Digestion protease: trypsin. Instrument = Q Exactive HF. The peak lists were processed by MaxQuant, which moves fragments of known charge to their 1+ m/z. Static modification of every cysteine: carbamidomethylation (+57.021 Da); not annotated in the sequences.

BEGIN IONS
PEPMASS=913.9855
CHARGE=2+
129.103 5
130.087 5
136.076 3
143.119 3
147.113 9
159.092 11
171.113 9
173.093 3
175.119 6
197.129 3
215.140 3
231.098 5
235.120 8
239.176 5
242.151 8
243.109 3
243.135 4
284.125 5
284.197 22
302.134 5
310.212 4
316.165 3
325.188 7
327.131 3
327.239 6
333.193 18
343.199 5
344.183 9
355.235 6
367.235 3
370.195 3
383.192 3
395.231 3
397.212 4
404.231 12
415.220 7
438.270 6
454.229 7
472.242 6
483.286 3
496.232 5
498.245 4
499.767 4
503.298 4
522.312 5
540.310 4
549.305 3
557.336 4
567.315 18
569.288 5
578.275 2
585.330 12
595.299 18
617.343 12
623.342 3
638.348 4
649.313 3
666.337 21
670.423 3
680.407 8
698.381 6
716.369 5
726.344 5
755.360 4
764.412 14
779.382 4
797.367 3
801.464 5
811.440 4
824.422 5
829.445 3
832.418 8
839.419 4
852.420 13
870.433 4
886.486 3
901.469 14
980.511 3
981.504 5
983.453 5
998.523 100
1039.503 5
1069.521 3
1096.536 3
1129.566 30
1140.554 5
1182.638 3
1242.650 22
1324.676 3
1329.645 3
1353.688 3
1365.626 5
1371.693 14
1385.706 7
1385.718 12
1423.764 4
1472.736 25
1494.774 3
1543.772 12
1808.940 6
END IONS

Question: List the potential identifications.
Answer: LGLATELMPHFNVAWK
Estimated confidence: 0.99
Not ruled out: none close

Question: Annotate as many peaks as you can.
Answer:
- y1-H2O, 129.103
- y1-NH3, 130.087
- a2, 143.119
- y1, 147.113
- imm W, 159.092
- b2, 171.113
- int(AT), 173.093
- int(EL-CO), 215.140
- int(TE), 231.098
- int(PH), 235.120
- int(GLA), 242.151
- int(EL), 243.135
- int(ATE-H2O), 284.125
- b3, 284.197
- int(ATE), 302.134
- y2-NH3, 316.165
- a4, 327.239
- y2, 333.193
- int(GLAT), 343.199
- int(TEL), 344.183
- b4, 355.235
- y3, 404.231
- int(LATE), 415.220
- b5-H2O, 438.270
- int(PHFN), 496.232
- int(HFNV), 498.245
- y8^2+, 499.767
- y4, 503.298
- b6-H2O, 567.315
- b6, 585.330
- int(PHFNV), 595.299
- y5, 617.343
- int(PHFNVA), 666.337
- y6, 764.412
- b8-H2O, 811.440
- b8, 829.445
- b15-NH3^2+, 832.418
- y7, 901.469
- y8-NH3, 981.504
- y8, 998.523
- y9, 1129.566
- y10, 1242.650
- b12, 1324.676
- y11-H2O, 1353.688
- y11, 1371.693
- y12, 1472.736
- b14, 1494.774
- y13, 1543.772